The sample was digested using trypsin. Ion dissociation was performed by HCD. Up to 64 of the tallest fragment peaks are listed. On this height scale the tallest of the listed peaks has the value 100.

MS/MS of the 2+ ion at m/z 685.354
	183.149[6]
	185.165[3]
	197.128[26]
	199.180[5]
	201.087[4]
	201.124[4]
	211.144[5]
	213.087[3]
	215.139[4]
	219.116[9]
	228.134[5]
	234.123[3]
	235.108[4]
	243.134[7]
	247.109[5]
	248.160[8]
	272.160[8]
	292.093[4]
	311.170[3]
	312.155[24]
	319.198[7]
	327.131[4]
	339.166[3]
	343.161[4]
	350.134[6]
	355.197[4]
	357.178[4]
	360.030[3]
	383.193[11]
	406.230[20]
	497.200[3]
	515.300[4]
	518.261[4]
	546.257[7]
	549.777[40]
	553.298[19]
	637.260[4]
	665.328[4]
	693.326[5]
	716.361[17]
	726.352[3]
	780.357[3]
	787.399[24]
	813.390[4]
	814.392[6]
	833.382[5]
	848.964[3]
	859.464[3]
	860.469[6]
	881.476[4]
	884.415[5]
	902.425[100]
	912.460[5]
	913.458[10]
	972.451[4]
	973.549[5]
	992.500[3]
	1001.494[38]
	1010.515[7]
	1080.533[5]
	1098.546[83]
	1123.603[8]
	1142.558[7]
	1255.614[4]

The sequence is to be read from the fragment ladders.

Taking the precursor at m/z 685.354 with its charge of 2+, we get a neutral mass of 1368.693 Da.

y series, reading in from the C-terminus, initial value water plus a proton (19.018):
y2 248.160: +229.142 = a gap that could be K + T
y3 319.198: +71.038 = A
y4 406.230: +87.032 = S
y5 553.298: +147.068 = F
y6 716.361: +163.063 = Y
y7 787.399: +71.038 = A
y8 902.425: +115.026 = D
y9 1001.494: +99.069 = V
y10 1098.546: +97.052 = P
What remains between the final y ion and the whole peptide (MH+)? 271.15 = a stretch that the mass alone does not identify

Together the steps give [271.15]PVDAYFSA[229.142], with each open stretch written as its mass.

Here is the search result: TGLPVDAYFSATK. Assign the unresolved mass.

- TGL: calculated 271.153, observed 271.15
- TK: calculated 229.143, observed 229.142
Calculated mass 1368.693 Da; observed 1368.693 Da.

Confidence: 99%
Peak annotations: 248.160 [y2]; 319.198 [y3]; 406.230 [y4]; 553.298 [y5]; 716.361 [y6]; 787.399 [y7]; 902.425 [y8]; 1001.494 [y9]; 1098.546 [y10]; 549.777 [y10(2+)]; 272.160 [b3]; 884.415 [y8-H2O]; 1080.533 [y10-H2O]; 183.149 [internal-LP-CO]; 197.128 [internal-PV]; 211.144 [internal-LP]; 235.108 [internal-AY]; 312.155 [internal-PVD]; 350.134 [internal-DAY]; 383.193 [internal-PVDA]; 497.200 [internal-DAYF]; 546.257 [internal-PVDAY]; 693.326 [internal-PVDAYF]